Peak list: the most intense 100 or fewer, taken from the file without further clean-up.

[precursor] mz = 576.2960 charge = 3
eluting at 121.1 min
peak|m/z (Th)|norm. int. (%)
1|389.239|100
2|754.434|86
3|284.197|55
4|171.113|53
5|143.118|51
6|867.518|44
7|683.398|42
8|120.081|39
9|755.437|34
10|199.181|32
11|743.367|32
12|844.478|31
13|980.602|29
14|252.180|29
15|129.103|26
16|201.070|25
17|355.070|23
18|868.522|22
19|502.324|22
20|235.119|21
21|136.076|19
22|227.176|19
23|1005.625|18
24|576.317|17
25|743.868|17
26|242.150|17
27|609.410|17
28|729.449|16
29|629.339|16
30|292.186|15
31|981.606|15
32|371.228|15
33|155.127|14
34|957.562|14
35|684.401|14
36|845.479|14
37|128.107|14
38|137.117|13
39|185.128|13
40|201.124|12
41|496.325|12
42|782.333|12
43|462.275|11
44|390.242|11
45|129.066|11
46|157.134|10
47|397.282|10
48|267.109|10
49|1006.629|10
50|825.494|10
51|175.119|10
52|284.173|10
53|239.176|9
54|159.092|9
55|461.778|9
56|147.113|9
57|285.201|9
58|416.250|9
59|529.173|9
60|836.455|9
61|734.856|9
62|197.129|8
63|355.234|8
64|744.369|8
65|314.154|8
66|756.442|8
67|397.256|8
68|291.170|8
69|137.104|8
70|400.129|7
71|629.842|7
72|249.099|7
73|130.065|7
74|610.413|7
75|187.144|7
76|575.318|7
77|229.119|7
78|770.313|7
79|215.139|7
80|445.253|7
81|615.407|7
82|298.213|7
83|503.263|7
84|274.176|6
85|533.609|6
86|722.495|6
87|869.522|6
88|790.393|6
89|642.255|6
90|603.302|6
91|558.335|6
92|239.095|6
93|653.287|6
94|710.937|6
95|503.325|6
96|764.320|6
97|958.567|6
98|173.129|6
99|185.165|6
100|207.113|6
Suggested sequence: AGLC[Nethylmaleimide]GNELDNLLPHK[Label:13C(6)15N(2)]
Certainty: secure
Also possible: none
Modified residues: N-ethylmaleimide on C4 and a heavy SILAC label on K15
From protein: Glucose-6-phosphate isomerase (Pgi, P52029)
Precursor neutral mass: 1725.866 Da
Residues the ladder does not order: A1-G2, G5-E7
Assigned peaks: 129.066 b2, 137.117 y1-H2O, 155.127 y1, 242.150 b3, 274.176 y2-H2O, 292.186 y2, 371.228 y3-H2O, 389.239 y3, 390.242 y3 isotope, 400.129 internal-C[Nethylmaleimide]GN, 502.324 y4, 503.325 y4 isotope, 529.173 internal-C[Nethylmaleimide]GNE, 533.609 y13+++, 615.407 y5, 629.339 y11++, 629.842 y11++ isotope, 729.449 y6, 734.856 y12-NH3++, 743.367 y12++, 743.868 y12++ isotope, 744.369 y12++ 2nd isotope, 770.313 b7, 844.478 y7, 845.479 y7 isotope, 957.562 y8, 958.567 y8 isotope

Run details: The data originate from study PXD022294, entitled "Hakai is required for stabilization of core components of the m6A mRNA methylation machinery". Origin (species): Drosophila melanogaster. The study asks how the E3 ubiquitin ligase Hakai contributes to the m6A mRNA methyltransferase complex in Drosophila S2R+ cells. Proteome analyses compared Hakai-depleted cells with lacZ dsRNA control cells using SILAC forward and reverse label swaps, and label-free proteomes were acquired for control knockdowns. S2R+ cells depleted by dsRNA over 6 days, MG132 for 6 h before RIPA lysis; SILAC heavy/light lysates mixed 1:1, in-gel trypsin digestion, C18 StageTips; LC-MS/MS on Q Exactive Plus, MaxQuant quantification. Recorded for this sample: strain: S2R+; material: cells; silac mix: Hakai knockdown (heavy) vs lacZ control knockdown (light), forward. Digestion enzyme: trypsin. Data were collected with HCD fragmentation on Q Exactive Plus.